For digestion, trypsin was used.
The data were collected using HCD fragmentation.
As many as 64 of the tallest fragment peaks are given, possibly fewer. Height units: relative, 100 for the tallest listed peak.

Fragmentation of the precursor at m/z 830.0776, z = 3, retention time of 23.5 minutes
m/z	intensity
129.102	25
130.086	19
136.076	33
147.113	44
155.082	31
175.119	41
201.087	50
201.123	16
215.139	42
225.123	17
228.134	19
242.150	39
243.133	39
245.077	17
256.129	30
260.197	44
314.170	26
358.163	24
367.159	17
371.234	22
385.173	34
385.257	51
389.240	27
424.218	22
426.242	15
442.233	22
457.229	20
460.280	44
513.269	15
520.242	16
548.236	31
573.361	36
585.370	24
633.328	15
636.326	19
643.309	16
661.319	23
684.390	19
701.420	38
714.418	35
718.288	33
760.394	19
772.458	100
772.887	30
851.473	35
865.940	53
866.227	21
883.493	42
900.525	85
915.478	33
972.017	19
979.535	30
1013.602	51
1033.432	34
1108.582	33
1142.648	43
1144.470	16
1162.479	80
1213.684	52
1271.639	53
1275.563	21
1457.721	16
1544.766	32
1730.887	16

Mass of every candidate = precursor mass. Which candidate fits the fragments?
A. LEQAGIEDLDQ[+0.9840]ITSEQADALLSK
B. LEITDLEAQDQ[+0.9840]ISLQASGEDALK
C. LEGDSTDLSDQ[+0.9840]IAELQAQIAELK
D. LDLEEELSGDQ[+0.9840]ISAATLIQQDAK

Select C (LEGDSTDLSDQ[+0.9840]IAELQAQIAELK). The b and y ion matches total 3 for A, 4 for B, 16 for C and 1 for D.

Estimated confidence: 98%
Ions assigned:
  147.113 y1 +K
  260.197 y2 +L
  389.240 y3 +E
  460.280 y4 +A
  573.361 y5 +I
  701.420 y6 +Q
  772.458 y7 +A
  900.525 y8 +Q
  1013.602 y9 +L
  1142.648 y10 +E
  1213.684 y11 +A
  243.133 b2 +LE
  718.288 b7
  1033.432 b10 +LSD
  1162.479 b11 +Q[+0.9840]
  1275.563 b12 +I
  129.102 y1-18
  130.086 y1-17
  371.234 y3-18
  684.390 y6-17
  883.493 y8-17
  225.123 b2-18
  1144.470 b11-18
  215.139 a2
  201.087 int(AE)
  201.123 int(LS)
  242.150 int(LQ)
  245.077 int(DQ[+0.9840])
  314.170 int(Q[+0.9840]IA)
  358.163 int(DQ[+0.9840]I)
  442.233 int(AELQ)